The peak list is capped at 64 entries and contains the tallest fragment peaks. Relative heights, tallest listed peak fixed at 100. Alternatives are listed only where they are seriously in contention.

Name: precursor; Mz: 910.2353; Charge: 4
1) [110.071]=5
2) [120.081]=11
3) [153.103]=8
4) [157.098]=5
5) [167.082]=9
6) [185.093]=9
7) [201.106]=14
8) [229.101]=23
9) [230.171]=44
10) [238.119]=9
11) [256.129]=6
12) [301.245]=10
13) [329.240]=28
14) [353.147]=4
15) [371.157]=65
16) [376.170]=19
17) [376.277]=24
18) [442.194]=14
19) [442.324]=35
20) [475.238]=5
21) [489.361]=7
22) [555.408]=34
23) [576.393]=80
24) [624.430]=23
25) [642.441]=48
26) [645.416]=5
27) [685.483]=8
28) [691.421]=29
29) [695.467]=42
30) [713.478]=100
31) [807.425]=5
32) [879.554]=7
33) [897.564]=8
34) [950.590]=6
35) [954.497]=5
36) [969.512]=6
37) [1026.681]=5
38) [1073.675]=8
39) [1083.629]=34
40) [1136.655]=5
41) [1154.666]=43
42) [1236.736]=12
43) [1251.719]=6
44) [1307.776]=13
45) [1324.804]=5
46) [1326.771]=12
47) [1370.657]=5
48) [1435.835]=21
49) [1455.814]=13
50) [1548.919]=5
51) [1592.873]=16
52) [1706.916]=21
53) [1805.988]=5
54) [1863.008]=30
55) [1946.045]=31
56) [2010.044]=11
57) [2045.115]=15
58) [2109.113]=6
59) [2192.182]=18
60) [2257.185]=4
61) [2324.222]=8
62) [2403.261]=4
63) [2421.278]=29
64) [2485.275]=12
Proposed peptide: [TMT6plex]-VIISAPSADAPMFVM[Oxidation]GVNHEK[TMT6plex]YDN[Deamidated]SLK[TMT6plex], moderate, 70% or [TMT6plex]-VIISAPSADAPM[Oxidation]FVMGVNHEK[TMT6plex]YDN[Deamidated]SLK[TMT6plex], very weak, 25%
Same sequence; the site is what is uncertain.
From protein: Glyceraldehyde-3-phosphate dehydrogenase (GAPDH, P04406); Position in protein: 119-145; Protein's organism: Homo sapiens
Fragment annotation, assuming the first: 110.071: immonium H | 120.081: immonium F | 157.098: int GV | 167.082: int PS-H2O | 185.093: int PS | 201.106: int PM-CO | 229.101: int PM | 230.171: tag ion | 238.119: int SAP-H2O | 256.129: int SAP | 301.245: a1+ | 329.240: b1+ | 371.157: int PSAD | 376.170: int PMF | 376.277: y1+ | 442.194: int PSADA | 442.324: b2+ | 475.238: int PMFV | 489.361: y2+ | 555.408: b3+ | 576.393: y3+ | 624.430: b4-H2O+ | 642.441: b4+ | 685.483: a5+ | 691.421: y4+ | 695.467: b5-H2O+ | 713.478: b5+ | 879.554: b7-H2O+ | 897.564: b7+ | 950.590: b8-H2O+ | 969.512: y6+ | 1083.629: b9+ | 1136.655: b10-H2O+ | 1154.666: b10+ | 1251.719: b11+ | 1326.771: y7+ | 1455.814: y8+ | 1592.873: y9+ | 1706.916: y10+ | 1805.988: y11+ | 1863.008: y12+ | 1946.045: y13-CH4SO+ | 2010.044: y13+ | 2045.115: y14-CH4SO+ | 2109.113: y14+ | 2192.182: y15-CH4SO+

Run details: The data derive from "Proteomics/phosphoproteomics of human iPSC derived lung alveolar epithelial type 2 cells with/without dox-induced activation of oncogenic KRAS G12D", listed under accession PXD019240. The sample was sourced from Homo sapiens. Sample details: strain: iPSC line with NKX2-1 GFP and SFTPC tdTomato reporters; material: iPSC-derived alveolar epithelial type 2 cells; genotype: doxycycline-inducible KRAS G12D in AAVS1; extract: whole proteome; tmt mix: doxycycline vs vehicle. Enzyme: trypsin. Acquisition instrument: Q Exactive HF-X. These are deconvoluted peaks, so an ion of higher charge, the precursor included, can appear at its 1+ m/z.